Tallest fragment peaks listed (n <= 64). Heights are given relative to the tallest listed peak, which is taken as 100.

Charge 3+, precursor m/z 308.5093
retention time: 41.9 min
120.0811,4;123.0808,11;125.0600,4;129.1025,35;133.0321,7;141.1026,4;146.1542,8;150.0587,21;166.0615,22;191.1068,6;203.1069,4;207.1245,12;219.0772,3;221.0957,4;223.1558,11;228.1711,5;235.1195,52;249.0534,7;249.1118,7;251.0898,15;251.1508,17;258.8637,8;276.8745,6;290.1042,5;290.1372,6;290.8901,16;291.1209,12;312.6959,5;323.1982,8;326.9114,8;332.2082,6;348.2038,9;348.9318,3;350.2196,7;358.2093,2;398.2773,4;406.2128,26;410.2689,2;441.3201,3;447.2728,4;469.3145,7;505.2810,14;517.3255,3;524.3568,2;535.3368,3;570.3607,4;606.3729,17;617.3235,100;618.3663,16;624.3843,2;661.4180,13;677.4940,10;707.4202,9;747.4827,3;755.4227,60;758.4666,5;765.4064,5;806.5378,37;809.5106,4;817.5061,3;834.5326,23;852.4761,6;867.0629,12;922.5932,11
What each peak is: y1 (150.0587) | y2 (221.0957) | y4 (406.2128) | y5 (505.2810) | y6 (618.3663) | y7 (755.4227) | y8 (852.4761) | a2 (141.1026)
Shortlist:
- APHLVKGAM - 99%
PTMs: none
Calculated mass: 922.5059 Da
Cleavages seen: 7 of 8
Protein match: Ribosomal protein S6 kinase alpha-3 (RPS6KA3, P51812)
Protein positions: 695-703
Protein's organism: Homo sapiens
Order taken from the database: K6-G7

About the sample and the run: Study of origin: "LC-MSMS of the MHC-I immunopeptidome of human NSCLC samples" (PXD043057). The material is from Homo sapiens. Note that the peptides were measured with no protease digestion. The instrument in this experiment was orbitrap.